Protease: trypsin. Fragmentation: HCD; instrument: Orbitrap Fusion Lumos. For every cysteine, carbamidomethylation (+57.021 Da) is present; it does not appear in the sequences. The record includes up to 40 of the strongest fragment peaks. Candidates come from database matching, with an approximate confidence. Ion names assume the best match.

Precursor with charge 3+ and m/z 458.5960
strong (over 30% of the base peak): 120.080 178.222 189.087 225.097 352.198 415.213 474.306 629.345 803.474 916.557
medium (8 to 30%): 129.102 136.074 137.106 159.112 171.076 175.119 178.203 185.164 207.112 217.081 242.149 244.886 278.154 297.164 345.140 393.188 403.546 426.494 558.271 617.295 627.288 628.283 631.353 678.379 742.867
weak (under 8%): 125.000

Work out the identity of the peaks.
  175.119 y1
  189.087 a2
  217.081 b2
  242.149 int AGI
  345.140 b4
  474.306 y4
  803.474 y6
  916.557 y7

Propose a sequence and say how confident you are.
SEAGIISK(gg)SLVR
Assignment confidence: 99%

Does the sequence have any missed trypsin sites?
The peptide contains none.

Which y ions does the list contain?
y1, y4, y6 and y7.

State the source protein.
AP-3 complex subunit beta-1 (AP3B1, O00203), residues 330 to 341.

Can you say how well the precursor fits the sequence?
Compared with the calculated m/z (458.5964), the error amounts to -0.9 ppm.